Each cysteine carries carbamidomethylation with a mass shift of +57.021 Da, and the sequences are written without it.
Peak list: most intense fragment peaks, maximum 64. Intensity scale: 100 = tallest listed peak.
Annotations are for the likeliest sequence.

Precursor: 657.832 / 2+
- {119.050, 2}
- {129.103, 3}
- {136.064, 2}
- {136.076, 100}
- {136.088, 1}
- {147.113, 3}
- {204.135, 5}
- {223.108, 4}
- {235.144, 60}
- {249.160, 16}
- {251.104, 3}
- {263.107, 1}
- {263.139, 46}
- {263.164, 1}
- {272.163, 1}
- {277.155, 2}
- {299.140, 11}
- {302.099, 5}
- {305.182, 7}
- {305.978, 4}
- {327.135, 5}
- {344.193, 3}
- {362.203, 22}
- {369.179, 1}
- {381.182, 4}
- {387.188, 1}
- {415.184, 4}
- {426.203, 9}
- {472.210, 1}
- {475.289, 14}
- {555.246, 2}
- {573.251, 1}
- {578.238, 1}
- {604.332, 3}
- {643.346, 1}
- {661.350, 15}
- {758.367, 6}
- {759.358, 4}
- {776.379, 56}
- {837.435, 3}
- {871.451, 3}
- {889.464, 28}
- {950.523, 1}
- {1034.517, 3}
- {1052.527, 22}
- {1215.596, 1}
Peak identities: {"147.113": "y1+", "204.135": "y2+", "305.182": "y3+", "362.203": "y4+", "475.289": "y5+", "604.332": "y6+", "661.350": "y7+", "776.379": "y8+", "889.464": "y9+", "1052.527": "y10+", "1215.596": "y11+", "263.139": "b2+", "426.203": "b3+", "129.103": "y1-H2O+", "344.193": "y4-H2O+", "643.346": "y7-H2O+", "758.367": "y8-H2O+", "759.358": "y8-NH3+", "871.451": "y9-H2O+", "1034.517": "y10-H2O+", "235.144": "a2+", "249.160": "YL-CO internal", "272.163": "IGT internal", "277.155": "YL internal", "299.140": "YY-CO internal", "302.099": "DGE internal", "327.135": "YY internal", "415.184": "LDGE internal", "555.246": "YYLD internal", "136.076": "immonium Y"}
Suggested sequence: VYYLDGEIGTGK, firm
Chemical formula: C60H91N13O20 | Theoretical neutral mass: 1313.6503 Da | Share of listed intensity explained: 94% | Cleavages seen: 11 of 11 | Protein's organism: Clostridioides difficile | Measured neutral mass: 1313.649 Da

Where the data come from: The biological source of the sample is Clostridioides difficile 630. Conditions of this sample: strain: 630; material: spores; extract: total spore proteins, urea 8 M. Proteolytic enzyme: trypsin. Fragmentation was carried out by HCD, with Q Exactive HF as the instrument.